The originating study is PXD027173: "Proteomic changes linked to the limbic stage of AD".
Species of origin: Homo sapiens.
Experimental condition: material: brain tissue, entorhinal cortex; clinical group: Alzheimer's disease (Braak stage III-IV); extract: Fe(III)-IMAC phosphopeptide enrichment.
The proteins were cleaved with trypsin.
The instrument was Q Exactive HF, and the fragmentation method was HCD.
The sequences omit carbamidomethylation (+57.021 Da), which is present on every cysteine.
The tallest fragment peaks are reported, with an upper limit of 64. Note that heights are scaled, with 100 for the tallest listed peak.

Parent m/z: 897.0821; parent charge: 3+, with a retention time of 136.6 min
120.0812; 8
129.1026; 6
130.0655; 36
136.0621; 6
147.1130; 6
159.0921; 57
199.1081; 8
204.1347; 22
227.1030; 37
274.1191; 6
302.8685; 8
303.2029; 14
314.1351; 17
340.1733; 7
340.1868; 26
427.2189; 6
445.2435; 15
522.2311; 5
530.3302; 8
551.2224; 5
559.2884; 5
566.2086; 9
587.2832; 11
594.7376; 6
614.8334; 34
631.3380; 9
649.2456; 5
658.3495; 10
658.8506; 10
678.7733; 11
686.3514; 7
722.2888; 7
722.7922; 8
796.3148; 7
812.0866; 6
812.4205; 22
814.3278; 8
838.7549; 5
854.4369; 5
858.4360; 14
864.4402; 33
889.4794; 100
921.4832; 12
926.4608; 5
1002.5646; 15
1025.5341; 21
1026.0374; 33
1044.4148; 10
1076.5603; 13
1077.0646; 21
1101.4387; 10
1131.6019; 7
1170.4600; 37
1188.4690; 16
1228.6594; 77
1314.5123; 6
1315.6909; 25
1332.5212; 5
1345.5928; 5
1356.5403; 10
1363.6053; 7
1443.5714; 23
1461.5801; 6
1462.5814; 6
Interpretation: RNS(ph)GATFTEGSWSPELPFDNIVGK
Confidence: 98%
Elemental formula: C116H174N31O41P
Mass error: +0.9 ppm
Order not fixed by the main ion series: R1-A5, T6-F7, T8-E9, P17-D19, N20-I21
Peak labels:
889.48,y8
1228.66,y11
159.09,immonium W
1170.46,b11-H2O
227.10,PE internal
614.83,y11++
340.19,PEL internal
1315.69,y12
1443.57,b13-H2O
204.13,y2
314.14,SPE internal
1188.47,b11
445.24,y8++
1002.56,y9
303.20,y3
587.28,PFDNI internal
678.77,b12-H2O++
1101.44,b10
658.85,y12++ iso1
1044.41,b9
658.35,y12++
1356.54,b12-H2O
566.21,b5
120.08,immonium F
814.33,b7
722.79,b13-H2O++ iso1
530.33,y5
199.11,PE-CO internal
796.31,b7-H2O
1131.60,y10
722.29,b13-H2O++
1363.61,b13-H3PO4
686.35,PFDNIV internal
340.17,b3-H3PO4
129.10,y1-H2O
1462.58,b13 iso1
1461.58,b13
147.11,y1
274.12,SW internal
594.74,b11++
427.22,SPEL internal
649.25,b6-H2O
551.22,b10++